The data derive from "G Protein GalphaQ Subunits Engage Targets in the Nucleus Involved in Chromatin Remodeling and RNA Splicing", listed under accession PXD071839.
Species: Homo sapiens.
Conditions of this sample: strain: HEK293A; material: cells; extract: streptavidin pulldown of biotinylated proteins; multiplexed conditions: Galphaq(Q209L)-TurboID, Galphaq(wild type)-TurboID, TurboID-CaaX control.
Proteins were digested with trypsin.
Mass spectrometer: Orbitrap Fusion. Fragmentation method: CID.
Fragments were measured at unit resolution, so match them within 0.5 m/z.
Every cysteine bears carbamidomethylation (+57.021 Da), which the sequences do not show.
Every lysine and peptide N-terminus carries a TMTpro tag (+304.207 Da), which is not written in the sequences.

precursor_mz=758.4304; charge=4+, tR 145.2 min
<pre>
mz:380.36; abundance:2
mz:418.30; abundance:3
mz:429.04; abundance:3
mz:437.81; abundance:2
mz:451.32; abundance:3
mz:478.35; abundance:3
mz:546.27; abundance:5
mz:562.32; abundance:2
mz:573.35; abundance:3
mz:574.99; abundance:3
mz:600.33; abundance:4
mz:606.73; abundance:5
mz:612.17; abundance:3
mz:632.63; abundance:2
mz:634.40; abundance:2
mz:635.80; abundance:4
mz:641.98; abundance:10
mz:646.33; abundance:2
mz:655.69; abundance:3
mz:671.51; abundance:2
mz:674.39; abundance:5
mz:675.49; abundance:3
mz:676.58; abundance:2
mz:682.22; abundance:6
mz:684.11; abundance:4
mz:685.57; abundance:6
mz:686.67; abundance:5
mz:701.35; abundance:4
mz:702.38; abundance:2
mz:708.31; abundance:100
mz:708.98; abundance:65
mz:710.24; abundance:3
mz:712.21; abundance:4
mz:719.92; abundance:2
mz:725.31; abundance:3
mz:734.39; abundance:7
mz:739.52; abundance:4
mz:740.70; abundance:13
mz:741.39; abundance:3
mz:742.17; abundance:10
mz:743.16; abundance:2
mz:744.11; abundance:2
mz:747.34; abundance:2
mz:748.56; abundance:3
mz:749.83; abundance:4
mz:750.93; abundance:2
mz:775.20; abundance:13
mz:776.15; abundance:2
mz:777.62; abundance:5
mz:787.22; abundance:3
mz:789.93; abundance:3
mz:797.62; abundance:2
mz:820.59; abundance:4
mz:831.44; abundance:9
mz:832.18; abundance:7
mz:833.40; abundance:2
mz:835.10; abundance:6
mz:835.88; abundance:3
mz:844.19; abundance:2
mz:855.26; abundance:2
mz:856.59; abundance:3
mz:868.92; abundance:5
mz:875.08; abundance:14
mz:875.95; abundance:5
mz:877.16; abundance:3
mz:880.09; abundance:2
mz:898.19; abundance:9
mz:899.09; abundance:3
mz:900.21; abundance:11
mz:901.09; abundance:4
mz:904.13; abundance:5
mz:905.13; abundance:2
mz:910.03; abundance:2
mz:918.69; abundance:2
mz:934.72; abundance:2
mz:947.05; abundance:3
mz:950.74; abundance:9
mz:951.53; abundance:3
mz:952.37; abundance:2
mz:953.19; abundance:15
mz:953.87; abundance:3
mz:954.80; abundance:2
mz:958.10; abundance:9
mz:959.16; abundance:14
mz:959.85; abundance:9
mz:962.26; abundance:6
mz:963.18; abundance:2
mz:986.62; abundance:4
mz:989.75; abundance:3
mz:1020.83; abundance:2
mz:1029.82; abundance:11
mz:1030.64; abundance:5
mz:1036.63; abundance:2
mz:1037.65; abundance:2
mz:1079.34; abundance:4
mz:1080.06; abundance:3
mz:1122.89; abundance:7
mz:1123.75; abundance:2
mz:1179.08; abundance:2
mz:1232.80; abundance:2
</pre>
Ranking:
1) LQQLSVSATHLADKVEEAVLDR (almost certain, 99%)
Monoisotopic mass: 3029.7006 Da | Error: -2.7 ppm | Explained intensity: 16% | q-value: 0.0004 | Source protein: Protein moonraker (KIAA0753, Q2KHM9) | Taxon: Homo sapiens | Precursor neutral mass: 3029.692 Da
Fragment ions: {"418.30": "b_1", "546.27": "b_2", "573.35": "y_5", "674.39": "b_3", "742.17": "b_11 2+", "775.20": "y_11 2+", "831.44": "y_7", "900.21": "y_13 2+", "950.74": "y_14 2+", "953.19": "b_21 3+", "1029.82": "y_16 2+", "1232.80": "b_9"}